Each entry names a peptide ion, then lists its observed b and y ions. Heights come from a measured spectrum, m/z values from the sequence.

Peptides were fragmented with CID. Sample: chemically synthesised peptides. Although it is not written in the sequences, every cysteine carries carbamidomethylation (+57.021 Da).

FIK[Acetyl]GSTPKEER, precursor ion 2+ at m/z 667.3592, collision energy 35
{261.1598, 50} "b2"
{304.1616, 250} "y2"
{380.2034, 10} "y6²⁺"
{431.2653, 250} "b3"
{433.2041, 40} "y3"
{452.2302, 10} "y8²⁺"
{488.2867, 30} "b4"
{515.7820, 20} "b9²⁺"
{537.2829, 999} "y9²⁺"
{561.2991, 20} "y4"
{575.3188, 20} "b5"
{593.8250, 110} "y10²⁺"
{658.3519, 809} "y5"
{676.3665, 10} "b6"
{759.3995, 110} "y6"
{846.4316, 140} "y7"
{901.5142, 10} "b8"
{903.4531, 809} "y8"
{1030.5568, 270} "b9"
{1073.5586, 270} "y9"
{1159.5994, 60} "b10"
{1186.6426, 10} "y10"

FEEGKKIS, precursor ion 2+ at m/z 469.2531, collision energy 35
{219.1339, 50} "y2"
{277.1183, 470} "b2"
{331.1976, 80} "y6²⁺"
{347.2289, 60} "y3"
{360.1898, 20} "b6²⁺"
{395.7189, 110} "y7²⁺"
{406.1609, 80} "b3"
{416.7318, 999} "b7²⁺"
{532.3453, 190} "y5"
{591.2773, 30} "b5"
{661.3879, 519} "y6"
{719.3723, 140} "b6"
{790.4305, 30} "y7"
{832.4564, 50} "b7"

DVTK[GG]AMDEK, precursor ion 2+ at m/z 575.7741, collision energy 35
{215.1026, 80} "b2"
{261.6151, 20} "y4²⁺"
{276.1554, 300} "y2"
{315.1663, 10} "b5²⁺"
{316.1503, 60} "b3"
{391.1823, 220} "y3"
{418.2025, 40} "y6²⁺"
{438.2000, 120} "b7²⁺"
{468.7264, 999} "y7²⁺"
{518.2606, 400} "y8²⁺"
{522.2228, 519} "y4"
{558.2882, 270} "b4"
{593.2599, 390} "y5"
{629.3253, 90} "b5"
{760.3658, 130} "b6"
{835.3978, 210} "y6"
{875.3928, 360} "b7"
{936.4455, 310} "y7"
{1004.4354, 70} "b8"

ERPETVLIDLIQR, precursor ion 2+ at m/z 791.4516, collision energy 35
{286.1510, 116} "b2"
{383.2037, 14} "b3"
{512.2463, 130} "b4"
{527.2824, 14} "b9²⁺"
{529.3456, 927} "y4"
{583.8244, 14} "b10²⁺"
{613.2940, 29} "b5"
{640.3665, 29} "b11²⁺"
{644.3726, 101} "y5"
{648.8797, 43} "y11²⁺"
{704.3958, 14} "b12²⁺"
{712.3624, 43} "b6"
{726.9303, 999} "y12²⁺"
{757.4567, 87} "y6"
{825.4465, 43} "b7"
{870.5407, 130} "y7"
{938.5306, 58} "b8"
{969.6091, 72} "y8"
{1053.5575, 898} "b9"
{1070.6569, 232} "y9"
{1166.6416, 58} "b10"
{1199.6995, 14} "y10"
{1279.7256, 72} "b11"
{1296.7522, 550} "y11"
{1407.7842, 87} "b12"

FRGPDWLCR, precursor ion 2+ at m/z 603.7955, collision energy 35
{175.1190, 10} "y1"
{287.1426, 120} "b5²⁺"
{304.1768, 100} "b2"
{335.1496, 20} "y2"
{361.1983, 30} "b3"
{423.7000, 10} "y6²⁺"
{436.7243, 10} "b7²⁺"
{448.2337, 40} "y3"
{458.2510, 10} "b4"
{516.7396, 10} "b8²⁺"
{530.2613, 30} "y8²⁺"
{573.2780, 989} "b5"
{634.3130, 999} "y4"
{749.3399, 20} "y5"
{759.3573, 50} "b6"
{846.3927, 70} "y6"
{872.4413, 100} "b7"
{903.4141, 320} "y7"
{1032.4720, 60} "b8"
{1059.5153, 30} "y8"